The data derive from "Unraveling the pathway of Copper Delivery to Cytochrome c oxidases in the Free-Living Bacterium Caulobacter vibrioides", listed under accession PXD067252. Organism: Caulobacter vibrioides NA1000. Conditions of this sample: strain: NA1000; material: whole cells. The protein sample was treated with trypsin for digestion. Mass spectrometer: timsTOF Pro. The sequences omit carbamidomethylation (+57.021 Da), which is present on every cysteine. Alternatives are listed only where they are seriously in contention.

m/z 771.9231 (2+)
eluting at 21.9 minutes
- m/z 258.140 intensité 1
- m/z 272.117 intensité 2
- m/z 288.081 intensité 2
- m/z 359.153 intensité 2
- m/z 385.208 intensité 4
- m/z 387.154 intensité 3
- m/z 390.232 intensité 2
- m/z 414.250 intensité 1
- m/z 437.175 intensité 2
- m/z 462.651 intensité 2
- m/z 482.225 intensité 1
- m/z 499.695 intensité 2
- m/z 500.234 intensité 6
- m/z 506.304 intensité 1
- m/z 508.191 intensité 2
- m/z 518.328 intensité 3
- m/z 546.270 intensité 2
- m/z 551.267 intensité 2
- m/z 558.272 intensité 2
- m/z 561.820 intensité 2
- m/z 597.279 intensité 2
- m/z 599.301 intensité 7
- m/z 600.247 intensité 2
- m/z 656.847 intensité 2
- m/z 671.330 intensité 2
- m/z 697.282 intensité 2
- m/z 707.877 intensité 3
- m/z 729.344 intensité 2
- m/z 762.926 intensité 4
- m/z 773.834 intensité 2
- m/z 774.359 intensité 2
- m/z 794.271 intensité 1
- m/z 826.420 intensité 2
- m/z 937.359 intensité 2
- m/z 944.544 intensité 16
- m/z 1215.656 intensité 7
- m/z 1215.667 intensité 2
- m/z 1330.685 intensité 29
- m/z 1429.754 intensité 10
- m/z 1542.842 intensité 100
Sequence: IVN[+0.9840]GDVPESLKDKK
Confidence: 99%
Alternatives: none found
Modifications: deamidation on N3
Chemical formula: C67H115N17O24
Monoisotopic mass: 1541.8301 Da
Bond coverage: 8 of 13
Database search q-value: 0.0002
Protein match: Chaperone protein ClpB (clpB, Q9A9T4)
Residues: 223-236
Taxon: Caulobacter vibrioides
Labelled peaks: 390.232: y3; 518.328: y4; 944.544: y8; 1215.656: y11; 1330.685: y12; 1429.754: y13; 385.208: b4; 500.234: b5; 599.301: b6; 656.847: y12-H2O^2; 482.225: b5-H2O; 762.926: p-H2O^2; 1542.842: p; 288.081: int. N[+0.9840]GD; 387.154: int. VN[+0.9840]GD